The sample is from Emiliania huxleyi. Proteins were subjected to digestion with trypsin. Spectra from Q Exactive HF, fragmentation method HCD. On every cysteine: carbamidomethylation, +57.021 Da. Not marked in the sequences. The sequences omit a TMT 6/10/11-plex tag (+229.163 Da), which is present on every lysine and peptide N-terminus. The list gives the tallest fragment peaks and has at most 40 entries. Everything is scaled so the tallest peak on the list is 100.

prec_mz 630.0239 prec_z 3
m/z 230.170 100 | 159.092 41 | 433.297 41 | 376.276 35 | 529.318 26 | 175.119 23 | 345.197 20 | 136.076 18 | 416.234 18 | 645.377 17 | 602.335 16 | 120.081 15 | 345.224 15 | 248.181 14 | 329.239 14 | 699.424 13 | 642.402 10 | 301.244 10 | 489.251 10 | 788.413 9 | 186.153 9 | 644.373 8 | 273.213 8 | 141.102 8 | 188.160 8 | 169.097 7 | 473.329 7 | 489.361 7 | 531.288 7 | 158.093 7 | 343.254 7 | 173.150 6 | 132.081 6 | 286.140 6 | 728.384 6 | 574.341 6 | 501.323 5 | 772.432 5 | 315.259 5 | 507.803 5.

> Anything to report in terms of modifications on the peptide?
None to report.

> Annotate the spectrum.
mz,ion
230.170,whole tag
159.092,W immonium
433.297,y2
376.276,y1
345.197,b1
645.377,y4
602.335,b4
489.251,b3
788.413,b5
728.384,b10++
574.341,a4
772.432,y11++

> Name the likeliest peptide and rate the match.
DGSLWWLRPDGK (confidence 99%)

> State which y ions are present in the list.
y1, y2, y4 and y11.

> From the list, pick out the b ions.
b1, b3, b4, b5 and b10.